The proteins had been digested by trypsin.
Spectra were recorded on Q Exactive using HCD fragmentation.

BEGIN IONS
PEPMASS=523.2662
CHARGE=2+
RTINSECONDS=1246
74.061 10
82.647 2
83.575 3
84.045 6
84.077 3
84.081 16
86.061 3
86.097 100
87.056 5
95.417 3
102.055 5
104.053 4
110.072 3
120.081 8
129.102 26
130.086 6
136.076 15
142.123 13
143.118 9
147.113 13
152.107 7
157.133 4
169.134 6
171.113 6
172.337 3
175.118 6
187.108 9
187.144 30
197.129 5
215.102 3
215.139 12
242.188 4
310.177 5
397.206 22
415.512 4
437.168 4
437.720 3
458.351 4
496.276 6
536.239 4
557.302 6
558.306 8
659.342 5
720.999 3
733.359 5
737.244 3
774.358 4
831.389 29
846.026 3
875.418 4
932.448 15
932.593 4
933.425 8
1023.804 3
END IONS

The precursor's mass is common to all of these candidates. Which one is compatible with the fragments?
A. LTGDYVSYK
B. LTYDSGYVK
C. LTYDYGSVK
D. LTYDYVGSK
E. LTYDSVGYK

The answer is LTGDYVSYK, option A. Count of matched b and y ions: 9 for A, 4 for B, 4 for C, 4 for D and 5 for E.

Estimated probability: 99%
Fragment ions:
74.06: Imm-T
84.08: Imm-K-NH3
86.10: Imm-L/I
129.10: y1-H2O
130.09: y1-NH3
136.08: Imm-Y
147.11: y1
187.11: internal VS
187.14: a2
197.13: b2-H2O
215.14: b2
310.18: y2
397.21: y3
437.17: internal TGDY
496.28: y4
659.34: y5
774.36: y6
831.39: y7
932.45: y8